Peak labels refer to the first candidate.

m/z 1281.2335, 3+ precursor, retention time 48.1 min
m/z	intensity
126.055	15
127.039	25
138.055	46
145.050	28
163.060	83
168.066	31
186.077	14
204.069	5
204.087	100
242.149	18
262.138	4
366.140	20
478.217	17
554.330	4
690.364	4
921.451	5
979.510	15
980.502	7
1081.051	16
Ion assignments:
y2: 262.138
y4: 478.217
y6: 690.364
y9: 921.451
b2: 242.149
b5: 554.330
oxonium HexNAc fragment: 138.055
oxonium HexNAc-2H2O: 168.066
oxonium HexNAc-H2O: 186.077
oxonium HexNAc: 204.087
oxonium HexHexNAc: 366.140
Y0^2+: 979.510
Y1^2+: 1081.051
Match: LQLQALQQNGSSVLSEDK plus an N-glycan near 1882 Da; its composition is open, taking the precursor as the M+2 isotope peak
Est. probability: 0.90
Observed mass: 3840.679 Da

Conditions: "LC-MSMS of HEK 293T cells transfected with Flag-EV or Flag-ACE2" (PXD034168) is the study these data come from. Species sampled: Homo sapiens. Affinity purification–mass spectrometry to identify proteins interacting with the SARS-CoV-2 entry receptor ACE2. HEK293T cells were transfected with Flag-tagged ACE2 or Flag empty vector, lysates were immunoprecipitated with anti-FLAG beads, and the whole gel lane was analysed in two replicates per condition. Recorded for this sample: strain: HEK293T; material: cell lysate; genotype: Flag-ACE2 overexpression; treatment: bait: Flag-ACE2; extract: anti-FLAG M2 immunoprecipitation, whole gel lane. Digest: trypsin. These are HCD spectra acquired on Q Exactive HF.